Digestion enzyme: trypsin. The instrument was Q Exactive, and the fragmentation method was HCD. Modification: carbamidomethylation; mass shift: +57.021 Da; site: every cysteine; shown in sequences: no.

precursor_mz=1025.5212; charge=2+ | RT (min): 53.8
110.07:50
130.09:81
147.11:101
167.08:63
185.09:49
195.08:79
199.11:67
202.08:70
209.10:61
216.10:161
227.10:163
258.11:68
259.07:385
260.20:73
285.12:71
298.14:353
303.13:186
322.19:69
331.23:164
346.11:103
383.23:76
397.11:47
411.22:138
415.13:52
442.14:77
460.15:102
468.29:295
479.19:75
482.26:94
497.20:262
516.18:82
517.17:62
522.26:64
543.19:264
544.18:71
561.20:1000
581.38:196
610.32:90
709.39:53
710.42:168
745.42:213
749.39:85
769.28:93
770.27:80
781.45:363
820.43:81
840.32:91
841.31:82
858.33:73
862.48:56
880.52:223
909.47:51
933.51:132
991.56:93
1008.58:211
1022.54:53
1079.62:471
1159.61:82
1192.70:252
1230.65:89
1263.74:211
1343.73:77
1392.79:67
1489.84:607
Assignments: 110.07 imm(H); 130.09 y1-NH3; 147.11 y1; 195.08 b2-CH4SO; 199.11 int. TP; 202.08 int. SN; 209.10 int. HA; 216.10 int. NT; 227.10 int. PE; 259.07 b2; 260.20 y2; 285.12 int. SNT-H2O; 298.14 int. PEA; 303.13 int. SNT; 322.19 int. LHA; 331.23 y3; 346.11 b3; 411.22 int. PEAL; 442.14 b4-H2O; 460.15 b4; 468.29 y4; 482.26 int. PEALA; 497.20 b5-CH4SO; 543.19 b5-H2O; 561.20 b5; 581.38 y5; 610.32 int. PEALAQ; 710.42 y6; 745.42 y14^2; 769.28 b7-H2O; 781.45 y7; 840.32 b8-H2O; 858.33 b8; 880.52 y8; 991.56 y9-NH3; 1008.58 y9; 1079.62 y10; 1192.70 y11; 1263.74 y12; 1392.79 y13; 1489.84 y14
Ranked matches: {"(pyro)-QM(ox)SNTPEALAQVAELHALK": "confident, 99%"}
Modifications: cyclisation to pyroglutamate on the N-terminus and oxidation on M2; Molecular formula: C88H144N24O30S; Calculated mass: 2049.0201 Da; Precursor error: +3.8 ppm; Cleavages seen: 17 of 18; Order not fixed by the main ion series: Q1-M2